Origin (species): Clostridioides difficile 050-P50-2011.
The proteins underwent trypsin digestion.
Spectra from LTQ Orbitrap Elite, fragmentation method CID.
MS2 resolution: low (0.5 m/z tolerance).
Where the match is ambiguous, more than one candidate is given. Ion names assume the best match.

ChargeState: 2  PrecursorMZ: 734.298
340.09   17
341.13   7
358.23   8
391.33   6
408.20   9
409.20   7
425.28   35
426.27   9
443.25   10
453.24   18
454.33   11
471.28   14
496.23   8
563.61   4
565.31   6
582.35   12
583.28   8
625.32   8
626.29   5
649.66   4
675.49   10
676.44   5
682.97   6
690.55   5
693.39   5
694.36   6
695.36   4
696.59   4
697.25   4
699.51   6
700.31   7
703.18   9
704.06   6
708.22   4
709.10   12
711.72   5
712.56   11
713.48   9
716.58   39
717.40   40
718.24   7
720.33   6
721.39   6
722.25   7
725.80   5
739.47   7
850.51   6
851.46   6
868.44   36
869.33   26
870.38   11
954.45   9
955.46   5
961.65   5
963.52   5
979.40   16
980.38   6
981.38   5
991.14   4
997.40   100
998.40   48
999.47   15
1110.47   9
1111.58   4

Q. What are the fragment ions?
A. 997.40 is y_8; 998.40 is y_8+i; 868.44 is y_7; 453.24 is b_4-H2O; 340.09 is b_3-H2O; 979.40 is y_8-H2O; 471.28 is b_4; 582.35 is b_5-H2O; 443.25 is a_4; 954.45 is b_8-H2O; 1110.47 is y_9; 625.32 is y_5; 358.23 is b_3; 496.23 is y_4; 739.47 is y_6; 722.25 is y_6-NH3; 721.39 is y_6-H2O; 1111.58 is y_9+i

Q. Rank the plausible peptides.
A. ENNIEENEDM(ox)SK
Estimated confidence: confident, 99%
Close rivals: -